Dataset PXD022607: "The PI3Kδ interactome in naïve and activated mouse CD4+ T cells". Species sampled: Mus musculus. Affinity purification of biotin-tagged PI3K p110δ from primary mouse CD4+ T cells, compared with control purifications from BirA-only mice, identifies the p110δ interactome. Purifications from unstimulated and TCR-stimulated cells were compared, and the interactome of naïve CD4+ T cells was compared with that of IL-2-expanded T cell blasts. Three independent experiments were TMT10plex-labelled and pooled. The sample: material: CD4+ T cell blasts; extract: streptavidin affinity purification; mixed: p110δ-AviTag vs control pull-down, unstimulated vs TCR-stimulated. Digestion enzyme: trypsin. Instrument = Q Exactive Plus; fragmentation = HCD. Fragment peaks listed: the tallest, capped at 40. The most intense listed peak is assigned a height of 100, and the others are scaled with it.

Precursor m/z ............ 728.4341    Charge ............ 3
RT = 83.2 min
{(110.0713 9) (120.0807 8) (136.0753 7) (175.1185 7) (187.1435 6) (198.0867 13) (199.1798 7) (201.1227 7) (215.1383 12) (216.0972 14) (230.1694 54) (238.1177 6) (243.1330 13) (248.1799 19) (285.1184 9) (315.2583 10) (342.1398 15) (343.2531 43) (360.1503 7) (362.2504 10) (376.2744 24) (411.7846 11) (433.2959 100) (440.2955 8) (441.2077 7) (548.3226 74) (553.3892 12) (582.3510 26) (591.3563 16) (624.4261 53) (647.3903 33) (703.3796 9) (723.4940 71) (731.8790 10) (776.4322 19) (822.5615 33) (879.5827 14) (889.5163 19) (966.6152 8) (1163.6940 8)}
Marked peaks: 187.14 = internal TI-CO, 198.09 = internal NT-H2O, 215.14 = internal TI, 216.10 = internal NT, 230.17 = intact tag, 243.13 = internal IE, 315.26 = a1+, 343.25 = b1+, 360.15 = internal GSNT, 376.27 = y1+, 433.30 = y2+, 548.32 = y3+, 553.39 = b3+, 624.43 = b4+, 647.39 = y4+, 723.49 = b5+, 776.43 = y5+, 822.56 = b6+, 879.58 = b7+, 889.52 = y6+, 966.62 = b8+, 1163.69 = b10-H2O+
Proposed sequence: [+229.1629]-LPLAVVGSNTIIEVN[+0.9840]GK[+229.1629] 0.99
Modifications: a TMT 6/10/11-plex tag on the N-terminus, deamidation on N15 and a TMT 6/10/11-plex tag on K17; Bond coverage: 13 of 16; Protein's organism: Mus musculus; Observed mass: 2182.280 Da